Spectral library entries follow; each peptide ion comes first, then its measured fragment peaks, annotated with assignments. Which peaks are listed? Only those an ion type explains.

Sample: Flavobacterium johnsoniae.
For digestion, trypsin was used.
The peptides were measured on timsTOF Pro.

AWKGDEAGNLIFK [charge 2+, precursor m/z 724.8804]
407.270[1.73] [y(3)]
687.297[2.26] [b(6)]
716.365[3.84] [precursor-NH3^2]
758.350[2.37] [b(7)]
762.449[1.79] [y(7)]
929.411[3.41] [b(9)]
988.499[1.29] [y(9)-H2O]
1042.493[1.19] [b(10)]
1063.542[5.66] [y(10)]
1191.625[20.91] [y(11)]
1448.760[100.00] [precursor]
Match probability: 99%